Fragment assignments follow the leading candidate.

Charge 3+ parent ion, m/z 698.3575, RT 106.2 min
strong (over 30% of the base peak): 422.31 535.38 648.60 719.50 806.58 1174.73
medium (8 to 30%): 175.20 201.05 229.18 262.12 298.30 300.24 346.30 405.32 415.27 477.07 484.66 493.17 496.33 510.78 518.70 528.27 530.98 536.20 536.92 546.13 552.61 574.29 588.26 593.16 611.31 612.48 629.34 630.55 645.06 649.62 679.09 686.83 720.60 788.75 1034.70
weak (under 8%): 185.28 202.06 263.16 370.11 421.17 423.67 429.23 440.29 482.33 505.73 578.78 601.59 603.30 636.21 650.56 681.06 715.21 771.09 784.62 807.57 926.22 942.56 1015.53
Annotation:
175.20 → y1+ +R
262.12 → y2+ +S
422.31 → y3+ +C(cam)
535.38 → y4+ +L
648.60 → y5+ +L
719.50 → y6+ +A
806.58 → y7+ +S
1034.70 → y9+ +DL
574.29 → y10++ +L
346.30 → b4+
1174.73 → b12+
588.26 → b12++
415.27 → b5-H2O+
528.27 → b6-H2O+
629.34 → b7-H2O+
679.09 → b14-H2O++
771.09 → b16-H2O++
405.32 → y3-NH3+ or a5+
630.55 → y5-H2O+ or b7-NH3+
536.20 → y4+ M+1
649.62 → y5+ M+1
720.60 → y6+ M+1
807.57 → y7+ M+1
Shortlist: {"SGNSSLTLDALDLSALLC(cam)SR": "99%"}
Chemical formula: C86H149N25O33S | Error: +1.7 ppm | Explained intensity: 64% | Backbone bonds with an ion: 11 of 19 | Source protein: Histidine phosphotransferase ChpT C-terminal domain-containing protein (Mchl_1808, B7KUG6) | Organism: Methylorubrum extorquens | Order not fixed by the main ion series: S1-S4, S5-A10

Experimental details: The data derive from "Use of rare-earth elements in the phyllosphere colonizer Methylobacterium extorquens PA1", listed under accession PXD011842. The material is from Methylorubrum extorquens PA1. Sample conditions: strain: PA1; material: bacterial cells. Peptides were produced with trypsin as the protease. Peptides were fragmented with HCD and the spectra were recorded on Orbitrap Fusion. Fragment tolerance: 0.5 m/z.